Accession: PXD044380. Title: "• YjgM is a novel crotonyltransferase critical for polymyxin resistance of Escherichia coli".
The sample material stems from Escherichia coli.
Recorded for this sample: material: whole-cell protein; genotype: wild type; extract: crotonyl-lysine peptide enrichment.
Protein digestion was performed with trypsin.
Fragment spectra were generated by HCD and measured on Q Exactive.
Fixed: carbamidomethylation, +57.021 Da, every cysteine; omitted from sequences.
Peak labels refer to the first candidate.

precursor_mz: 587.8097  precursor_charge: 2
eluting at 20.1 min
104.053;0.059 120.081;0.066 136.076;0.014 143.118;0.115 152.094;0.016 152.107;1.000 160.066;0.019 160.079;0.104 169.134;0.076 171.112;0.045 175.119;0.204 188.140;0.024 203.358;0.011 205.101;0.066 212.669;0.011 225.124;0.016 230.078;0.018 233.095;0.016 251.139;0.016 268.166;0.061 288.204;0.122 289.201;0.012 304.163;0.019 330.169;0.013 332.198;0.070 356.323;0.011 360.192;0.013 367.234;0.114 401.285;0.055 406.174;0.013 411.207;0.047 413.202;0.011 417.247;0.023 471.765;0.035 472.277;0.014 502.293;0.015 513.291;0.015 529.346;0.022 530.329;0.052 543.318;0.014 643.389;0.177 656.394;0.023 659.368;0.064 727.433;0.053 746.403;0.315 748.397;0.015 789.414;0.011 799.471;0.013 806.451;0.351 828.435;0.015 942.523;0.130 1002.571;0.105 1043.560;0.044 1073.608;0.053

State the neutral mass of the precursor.
The neutral mass is 1173.605 Da, from (m/z − 1.00728) × 2.

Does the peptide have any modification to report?
Yes. On the peptide: crotonylation on K3.

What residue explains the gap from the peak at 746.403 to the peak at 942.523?
Gap: 196.120 | Match: lysine (K) with crotonylation | Residue mass: 196.121

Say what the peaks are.
104.05 imm M; 175.12 y1; 205.10 a2; 233.10 b2; 304.16 y2; 411.21 b3-H2O; 413.20 int K(+68.03)SE; 417.25 y3; 471.77 y7++; 513.29 y8-H2O++; 530.33 y4; 659.37 y5; 746.40 y6; 942.52 y7; 1043.56 y8

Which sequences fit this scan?
MTK(+68.03)SELIER
Estimated probability: 99%